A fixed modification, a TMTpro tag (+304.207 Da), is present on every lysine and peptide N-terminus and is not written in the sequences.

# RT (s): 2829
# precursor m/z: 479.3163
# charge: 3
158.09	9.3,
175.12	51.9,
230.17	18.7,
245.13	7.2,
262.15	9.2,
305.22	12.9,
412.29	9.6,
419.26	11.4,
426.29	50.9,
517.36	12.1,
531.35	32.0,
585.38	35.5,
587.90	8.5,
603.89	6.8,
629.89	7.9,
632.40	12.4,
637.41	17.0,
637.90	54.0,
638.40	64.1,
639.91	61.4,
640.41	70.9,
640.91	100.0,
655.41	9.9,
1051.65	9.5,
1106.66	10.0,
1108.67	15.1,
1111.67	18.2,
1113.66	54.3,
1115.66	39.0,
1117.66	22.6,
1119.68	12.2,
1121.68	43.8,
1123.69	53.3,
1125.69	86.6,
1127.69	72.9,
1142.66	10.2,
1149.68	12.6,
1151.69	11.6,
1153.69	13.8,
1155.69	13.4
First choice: NKPLISR
Posterior probability: 0.99
Other possibilities: none
Modifications: only the fixed ones; Formula: C52[13C]14H116N14[15N]4O16; Share of listed intensity explained: 20%; Neutral mass: 1434.927 Da; Residues the ladder does not order: P3-L4
Annotated peaks: {"y1-NH3": 158.09, "y1": 175.12, "y2-NH3": 245.13, "y2": 262.15, "tag ion": 305.22, "b1": 419.26, "b2++": 426.29, "b4++": 531.35, "y5": 585.38, "b5++": 587.90}

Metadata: The specimen is from Mus musculus. Recorded for this sample: run type: fraction series; material: hippocampus; fraction: 15. Enzyme used for proteolysis: trypsin. MS/MS on Orbitrap Exploris 480, fragmentation by HCD.